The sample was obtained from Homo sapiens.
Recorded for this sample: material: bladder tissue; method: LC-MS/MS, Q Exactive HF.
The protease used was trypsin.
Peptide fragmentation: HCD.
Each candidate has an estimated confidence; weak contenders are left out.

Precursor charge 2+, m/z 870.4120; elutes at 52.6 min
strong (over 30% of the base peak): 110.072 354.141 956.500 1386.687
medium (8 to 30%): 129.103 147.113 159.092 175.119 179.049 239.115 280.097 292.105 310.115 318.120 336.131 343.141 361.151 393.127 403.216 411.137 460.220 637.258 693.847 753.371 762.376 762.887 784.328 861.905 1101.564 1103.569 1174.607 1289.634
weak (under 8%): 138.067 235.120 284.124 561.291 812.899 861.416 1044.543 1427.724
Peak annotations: 110.072 = imm H, 175.119 = y1, 235.120 = internal-HP, 239.115 = internal-TH, 284.124 = internal-PDA, 336.131 = b3-H2O, 354.141 = b3, 403.216 = y3, 637.258 = b6, 693.847 = y12++, 753.371 = y13-H2O++, 762.376 = y13++, 784.328 = b7, 812.899 = y14++, 861.416 = prec-H2O++, 861.905 = prec-NH3++, 956.500 = y8, 1103.569 = y9, 1174.607 = y10, 1289.634 = y11, 1386.687 = y12
Candidates:
1. DTHPDAFPNQLTPMR	very high
Modified residues: none
Monoisotopic mass: 1738.8097 Da
Mass error: -0.1 ppm
Bond coverage: 9 of 14
Protein: Cytosolic phospholipase A2 zeta (PLA2G4F, Q68DD2)